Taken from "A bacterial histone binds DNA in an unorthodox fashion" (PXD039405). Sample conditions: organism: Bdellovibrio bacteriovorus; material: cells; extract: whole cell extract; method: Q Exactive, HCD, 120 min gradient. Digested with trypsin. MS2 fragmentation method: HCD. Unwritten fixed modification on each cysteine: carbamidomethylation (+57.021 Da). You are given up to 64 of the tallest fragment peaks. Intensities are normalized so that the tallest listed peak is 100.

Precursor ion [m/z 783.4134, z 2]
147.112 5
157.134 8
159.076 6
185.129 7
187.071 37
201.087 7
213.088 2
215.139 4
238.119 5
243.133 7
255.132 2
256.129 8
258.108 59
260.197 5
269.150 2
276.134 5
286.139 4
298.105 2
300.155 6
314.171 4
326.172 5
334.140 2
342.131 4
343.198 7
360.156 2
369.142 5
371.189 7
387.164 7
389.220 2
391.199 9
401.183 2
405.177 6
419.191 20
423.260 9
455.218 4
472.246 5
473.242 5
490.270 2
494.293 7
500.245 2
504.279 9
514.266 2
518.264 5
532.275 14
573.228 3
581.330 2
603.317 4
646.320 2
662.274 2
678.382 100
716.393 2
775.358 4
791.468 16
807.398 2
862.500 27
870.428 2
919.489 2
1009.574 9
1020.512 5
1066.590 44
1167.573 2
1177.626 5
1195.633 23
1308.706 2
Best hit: GEALEGFAIPSAYIK
Confidence in the match: 99%
Precursor mass error: -0.9 ppm; Intensity explained: 83%; Precursor neutral mass: 1564.812 Da; Residues whose order the peaks leave open: G1-E2
Explained peaks: 147.112 = y1; 157.134 = internal AL-CO; 159.076 = a2; 185.129 = internal AL; 187.071 = b2; 201.087 = internal EA; 215.139 = internal LE-CO; 238.119 = internal PSA-H2O; 243.133 = internal LE; 256.129 = internal PSA; 258.108 = b3; 260.197 = y2; 276.134 = internal GFA; 300.155 = internal LEG; 314.171 = internal EAL; 334.140 = internal EGF; 343.198 = a4; 371.189 = b4; 389.220 = internal GFAI; 405.177 = internal EGFA; 419.191 = internal PSAY; 423.260 = y3; 494.293 = y4; 532.275 = internal PSAYI; 581.330 = y5; 678.382 = y6; 775.358 = b8; 791.468 = y7; 862.500 = y8; 870.428 = b9-H2O; 1009.574 = y9; 1066.590 = y10; 1177.626 = y11-H2O; 1195.633 = y11; 1308.706 = y12